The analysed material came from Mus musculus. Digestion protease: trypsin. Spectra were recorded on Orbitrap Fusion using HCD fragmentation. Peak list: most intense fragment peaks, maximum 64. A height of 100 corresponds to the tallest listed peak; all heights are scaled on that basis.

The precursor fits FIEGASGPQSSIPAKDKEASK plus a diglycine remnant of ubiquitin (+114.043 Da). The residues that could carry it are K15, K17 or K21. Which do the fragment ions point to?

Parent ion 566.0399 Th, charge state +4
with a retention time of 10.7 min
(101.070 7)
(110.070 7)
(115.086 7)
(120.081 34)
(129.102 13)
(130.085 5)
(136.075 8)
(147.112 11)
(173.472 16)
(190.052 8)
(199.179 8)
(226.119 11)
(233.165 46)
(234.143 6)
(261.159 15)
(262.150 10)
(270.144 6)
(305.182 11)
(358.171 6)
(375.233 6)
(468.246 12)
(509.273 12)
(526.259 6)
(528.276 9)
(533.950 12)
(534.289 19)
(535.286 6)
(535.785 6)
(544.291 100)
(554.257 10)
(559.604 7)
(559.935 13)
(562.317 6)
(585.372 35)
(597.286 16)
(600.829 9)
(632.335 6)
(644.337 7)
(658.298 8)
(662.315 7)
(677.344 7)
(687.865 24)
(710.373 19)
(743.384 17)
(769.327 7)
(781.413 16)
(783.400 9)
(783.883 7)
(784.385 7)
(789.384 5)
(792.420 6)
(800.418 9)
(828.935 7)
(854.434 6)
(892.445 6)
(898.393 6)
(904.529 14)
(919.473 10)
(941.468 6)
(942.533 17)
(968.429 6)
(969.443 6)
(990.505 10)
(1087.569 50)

The modification is on K15: FIEGASGPQSSIPAK[GG]DKEASK. There is a fit between y5 at 562.317 and y6 at 677.344 and K15, and none between y5 at 562.317 and y6 at 677.344 and K17. Looking at y1 at 147.112, y3 at 305.182 and y6 at 677.344, the match is with K15, not with K21.

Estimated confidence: 0.98
Marked peaks: y1 +K at 147.112, y2 +S at 234.143, y3 +A at 305.182, y5 +KE at 562.317, y6 +D at 677.344, y7 +K[GG] at 919.473, y8 +A at 990.505, y9 +P at 1087.569, y9 2+ at 544.291, y10 2+ +I at 600.829, y11 2+ +S at 644.337, y12 2+ +S at 687.865, y14 2+ +PQ at 800.418, y14 3+ at 533.950, y15 2+ +G at 828.935, b2 +FI at 261.159, b7 at 662.315, y1-H2O at 129.102, y1-NH3 at 130.085, y9-H2O 2+ at 535.286, y9-NH3 2+ at 535.785, y13-NH3 2+ at 743.384, b15-NH3 2+ at 784.385, a2 at 233.165, int(PQ) at 226.119, int(K[GG]D) at 358.171, int(PAK[GG]D) at 526.259, int(PAK[GG]DKE) at 783.400, imm. Q at 101.070, imm. F at 120.081, y14 3+ 13C at 534.289